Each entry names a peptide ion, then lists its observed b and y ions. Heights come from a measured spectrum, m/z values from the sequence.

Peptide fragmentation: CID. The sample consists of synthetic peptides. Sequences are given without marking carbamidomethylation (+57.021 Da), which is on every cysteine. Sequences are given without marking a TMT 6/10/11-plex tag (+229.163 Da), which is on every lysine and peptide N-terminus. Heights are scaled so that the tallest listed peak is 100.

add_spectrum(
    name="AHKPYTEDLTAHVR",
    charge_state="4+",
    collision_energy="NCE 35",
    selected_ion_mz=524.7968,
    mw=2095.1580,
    peak_list={175.12: (8, "y1"), 206.13: (6, "y3²⁺"), 219.64: (1, "b2²⁺"), 232.81: (2, "y6³⁺"), 241.65: (3, "y4²⁺"), 265.85: (1, "b3³⁺"), 274.19: (5, "y2"), 292.17: (9, "y5²⁺"), 298.20: (1, "b4³⁺"), 301.21: (3, "b1"), 314.17: (1, "y8³⁺"), 348.71: (16, "y6²⁺"), 352.55: (6, "b5³⁺"), 386.23: (6, "b6³⁺"), 398.27: (49, "b3²⁺"), 402.20: (3, "y10³⁺"), 406.22: (8, "y7²⁺"), 411.25: (22, "y3"), 429.25: (11, "b7³⁺"), 434.55: (3, "y11³⁺"), 438.27: (8, "b2"), 446.79: (5, "b4²⁺"), 467.59: (97, "b8³⁺"), 470.75: (6, "y8²⁺"), 482.28: (39, "y4"), 505.29: (34, "b9³⁺"), 528.32: (4, "b5²⁺"), 538.97: (12, "b10³⁺"), 553.64: (5, "y12³⁺"), 562.65: (5, "b11³⁺"), 578.85: (7, "b6²⁺"), 583.33: (40, "y5"), 599.33: (8, "y13³⁺"), 602.80: (9, "y10²⁺"), 608.33: (12, "b12³⁺"), 641.36: (12, "b13³⁺"), 643.37: (27, "b7²⁺"), 651.33: (8, "y11²⁺"), 696.42: (8, "y6"), 700.88: (100, "b8²⁺"), 757.42: (23, "b9²⁺"), 807.95: (4, "b10²⁺"), 811.44: (10, "y7"), 829.96: (1, "y12²⁺"), 843.47: (5, "b11²⁺"), 892.58: (3, "b4"), 940.48: (2, "y8")}
)

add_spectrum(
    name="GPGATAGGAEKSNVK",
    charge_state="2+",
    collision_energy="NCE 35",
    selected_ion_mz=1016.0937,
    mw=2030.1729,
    peak_list={376.28: (8, "y1"), 441.27: (5, "b3"), 475.34: (4, "y2"), 512.30: (3, "b4"), 589.39: (3, "y3"), 613.35: (7, "b5"), 645.89: (4, "y8²⁺"), 674.40: (4, "y9²⁺"), 676.42: (12, "y4"), 678.39: (3, "b11²⁺"), 684.39: (11, "b6"), 709.92: (4, "y10²⁺"), 721.90: (3, "b12²⁺"), 741.41: (7, "b7"), 760.45: (14, "y11²⁺"), 778.93: (19, "b13²⁺"), 798.43: (7, "b8"), 824.48: (12, "y13²⁺"), 828.46: (24, "b14²⁺"), 869.47: (18, "b9"), 873.00: (42, "y14²⁺"), 998.51: (100, "b10"), 1033.68: (23, "y5"), 1162.72: (4, "y6"), 1233.76: (3, "y7"), 1290.78: (5, "y8"), 1347.80: (16, "y9"), 1355.77: (7, "b11"), 1418.84: (7, "y10"), 1442.80: (7, "b12"), 1519.88: (7, "y11"), 1556.84: (3, "b13"), 1590.92: (1, "y12"), 1655.91: (9, "b14"), 1745.00: (1, "y14")}
)

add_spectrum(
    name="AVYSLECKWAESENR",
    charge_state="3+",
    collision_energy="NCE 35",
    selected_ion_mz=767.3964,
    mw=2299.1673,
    peak_list={289.16: (28, "y2"), 301.21: (17, "b1"), 400.28: (24, "b2"), 505.24: (36, "y4"), 563.34: (7, "b3"), 624.83: (9, "y8²⁺"), 634.28: (12, "y5"), 650.37: (12, "b4"), 705.32: (97, "y6"), 798.44: (17, "b9²⁺"), 833.96: (48, "b10²⁺"), 869.42: (17, "y12²⁺"), 891.40: (16, "y7"), 892.50: (34, "b6"), 898.48: (95, "b11²⁺"), 941.99: (21, "b12²⁺"), 950.96: (40, "y13²⁺"), 1000.49: (36, "y14²⁺"), 1006.51: (100, "b13²⁺"), 1052.53: (5, "b7"), 1063.54: (69, "b14²⁺"), 1408.68: (3, "y9"), 1409.79: (2, "b8")}
)

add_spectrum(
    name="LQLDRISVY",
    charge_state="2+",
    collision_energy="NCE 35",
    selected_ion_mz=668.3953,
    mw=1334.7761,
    peak_list={281.15: (4, "y2"), 343.25: (23, "b1"), 368.18: (3, "y3"), 428.27: (38, "b5²⁺"), 471.31: (28, "b2"), 481.27: (1, "y4"), 484.81: (8, "b6²⁺"), 497.27: (3, "y8²⁺"), 528.32: (64, "b7²⁺"), 577.86: (70, "b8²⁺"), 584.40: (17, "b3"), 637.37: (90, "y5"), 699.42: (100, "b4"), 752.39: (9, "y6"), 855.52: (3, "b5"), 865.48: (17, "y7"), 968.61: (2, "b6"), 993.54: (39, "y8"), 1055.64: (7, "b7"), 1154.71: (3, "b8")}
)

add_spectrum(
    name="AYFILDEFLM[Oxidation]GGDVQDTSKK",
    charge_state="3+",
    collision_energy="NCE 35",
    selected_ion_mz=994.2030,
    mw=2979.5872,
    peak_list={376.28: (10, "y1"), 461.31: (80, "y4²⁺"), 464.27: (20, "b2"), 611.34: (30, "b3"), 632.39: (100, "y7²⁺"), 718.41: (10, "y9²⁺"), 724.42: (50, "b4"), 746.92: (30, "y10²⁺"), 820.57: (30, "y3"), 837.51: (30, "b5"), 876.98: (10, "y12²⁺"), 921.61: (30, "y4"), 950.52: (20, "y13²⁺"), 952.53: (80, "b6"), 1015.04: (20, "y14²⁺"), 1036.64: (30, "y5"), 1072.55: (20, "y15²⁺"), 1081.58: (40, "b7"), 1129.09: (20, "y16²⁺"), 1164.70: (20, "y6"), 1185.64: (20, "y17²⁺"), 1228.65: (40, "b8"), 1259.17: (10, "y18²⁺"), 1263.77: (10, "y7"), 1340.70: (20, "y19²⁺"), 1341.73: (30, "b9"), 1492.84: (20, "y10"), 1717.83: (10, "b13")}
)

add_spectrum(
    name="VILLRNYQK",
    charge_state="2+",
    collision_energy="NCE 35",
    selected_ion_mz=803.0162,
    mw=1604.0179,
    peak_list={329.24: (55, "b1"), 376.28: (59, "y1"), 412.80: (2, "b5²⁺"), 442.32: (55, "b2"), 469.27: (4, "y5²⁺"), 469.82: (1, "b6²⁺"), 504.33: (23, "y2"), 525.82: (4, "y6²⁺"), 551.35: (2, "b7²⁺"), 555.41: (51, "b3"), 582.36: (7, "y7²⁺"), 615.38: (15, "b8²⁺"), 638.90: (22, "y8²⁺"), 667.40: (35, "y3"), 668.49: (38, "b4"), 781.44: (100, "y4"), 824.59: (29, "b5"), 937.54: (27, "y5"), 938.63: (21, "b6"), 1050.63: (35, "y6"), 1101.70: (23, "b7"), 1163.71: (44, "y7"), 1229.76: (61, "b8"), 1276.79: (76, "y8")}
)

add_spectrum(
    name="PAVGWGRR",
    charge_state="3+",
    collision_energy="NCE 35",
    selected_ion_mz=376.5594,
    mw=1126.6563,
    peak_list={166.11: (2, "y2²⁺"), 175.12: (50, "y1"), 194.62: (3, "y3²⁺"), 287.66: (35, "y4²⁺"), 316.17: (38, "y5²⁺"), 327.22: (11, "b1"), 331.22: (50, "y2"), 365.71: (34, "y6²⁺"), 388.24: (21, "y3"), 398.26: (100, "b2"), 401.23: (9, "y7²⁺"), 477.28: (67, "b7²⁺"), 497.33: (47, "b3"), 554.35: (59, "b4"), 574.32: (7, "y4"), 631.34: (10, "y5"), 740.43: (4, "b5"), 797.45: (4, "b6")}
)

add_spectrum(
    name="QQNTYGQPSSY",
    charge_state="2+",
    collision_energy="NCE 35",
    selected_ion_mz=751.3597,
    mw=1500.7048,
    peak_list={269.11: (2, "y2"), 453.20: (63, "y4"), 581.26: (10, "y5"), 600.33: (2, "b3"), 638.28: (17, "y6"), 701.38: (10, "b4"), 801.34: (5, "y7"), 864.44: (15, "b5"), 921.46: (2, "b6"), 1049.52: (100, "b7"), 1233.61: (2, "b9")}
)

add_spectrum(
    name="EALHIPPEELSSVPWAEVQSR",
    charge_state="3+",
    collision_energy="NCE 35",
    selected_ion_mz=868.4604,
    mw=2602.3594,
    peak_list={340.70: (1, "b4²⁺"), 359.21: (1, "b1"), 397.24: (2, "b5²⁺"), 430.25: (2, "b2"), 445.77: (1, "b6²⁺"), 486.75: (3, "y8²⁺"), 489.28: (4, "y4"), 536.28: (1, "y9²⁺"), 543.33: (5, "b3"), 558.82: (1, "b8²⁺"), 618.32: (2, "y5"), 623.34: (4, "b9²⁺"), 679.86: (6, "y12²⁺"), 680.39: (23, "b4"), 689.36: (4, "y6"), 723.40: (10, "b11²⁺"), 744.38: (3, "y13²⁺"), 766.91: (8, "b12²⁺"), 793.48: (56, "b5"), 808.90: (17, "y14²⁺"), 816.45: (21, "b13²⁺"), 857.43: (3, "y15²⁺"), 875.44: (2, "y7"), 890.53: (3, "b6"), 905.95: (100, "y16²⁺"), 958.01: (3, "b15²⁺"), 962.49: (4, "y17²⁺"), 972.49: (61, "y8"), 993.53: (3, "b16²⁺"), 1031.02: (2, "y18²⁺"), 1058.05: (3, "b17²⁺"), 1071.56: (4, "y9"), 1087.57: (2, "y19²⁺"), 1107.59: (2, "b18²⁺"), 1116.63: (3, "b8"), 1123.08: (2, "y20²⁺"), 1158.59: (5, "y10"), 1171.62: (1, "b19²⁺"), 1215.13: (3, "b20²⁺"), 1245.62: (5, "y11"), 1358.71: (2, "y12"), 1487.75: (1, "y13"), 1631.88: (1, "b13")}
)

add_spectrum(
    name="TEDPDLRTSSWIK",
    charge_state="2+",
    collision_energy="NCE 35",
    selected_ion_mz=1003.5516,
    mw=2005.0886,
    peak_list={331.22: (2, "b1"), 376.28: (27, "y1"), 460.26: (6, "b2"), 489.36: (7, "y2"), 575.29: (59, "b3"), 610.37: (90, "y8²⁺"), 667.89: (1, "y9²⁺"), 672.34: (1, "b4"), 675.44: (2, "y3"), 716.41: (100, "y10²⁺"), 759.38: (3, "b11²⁺"), 762.47: (2, "y4"), 773.92: (4, "y11²⁺"), 787.37: (42, "b5"), 815.92: (38, "b12²⁺"), 838.45: (6, "y12²⁺"), 849.50: (4, "y5"), 900.45: (2, "b6"), 950.55: (6, "y6"), 1056.55: (4, "b7"), 1106.65: (2, "y7"), 1157.60: (1, "b8"), 1219.74: (58, "y8"), 1431.82: (50, "y10"), 1517.74: (2, "b11"), 1546.84: (2, "y11"), 1630.83: (18, "b12"), 1675.89: (1, "y12")}
)

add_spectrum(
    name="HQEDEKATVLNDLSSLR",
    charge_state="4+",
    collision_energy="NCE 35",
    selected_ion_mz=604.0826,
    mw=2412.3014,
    peak_list={248.15: (4, "b2²⁺"), 288.20: (2, "y2"), 312.67: (7, "b3²⁺"), 367.23: (9, "b1"), 370.18: (13, "b4²⁺"), 375.24: (20, "y3"), 402.71: (4, "y7²⁺"), 409.22: (36, "b6³⁺"), 432.90: (51, "b7³⁺"), 434.70: (7, "b5²⁺"), 459.26: (13, "y8²⁺"), 462.27: (96, "y4"), 466.59: (58, "b8³⁺"), 499.61: (67, "b9³⁺"), 508.79: (2, "y9²⁺"), 537.30: (87, "b10³⁺"), 559.31: (7, "y10²⁺"), 575.35: (93, "y5"), 613.33: (100, "b6²⁺"), 624.33: (2, "b3"), 640.35: (4, "y15³⁺"), 648.85: (20, "b7²⁺"), 651.35: (62, "b13³⁺"), 680.37: (27, "b14³⁺"), 690.38: (58, "y6"), 699.37: (24, "b8²⁺"), 709.38: (2, "b15³⁺"), 739.36: (11, "b4"), 747.07: (2, "b16³⁺"), 748.91: (100, "b9²⁺"), 773.46: (4, "y12²⁺"), 804.42: (80, "y7"), 805.45: (80, "b10²⁺"), 837.98: (4, "y13²⁺"), 862.47: (9, "b11²⁺"), 895.50: (7, "y14²⁺"), 917.51: (36, "y8"), 919.99: (24, "b12²⁺"), 1016.57: (9, "y9"), 1117.62: (2, "y10")}
)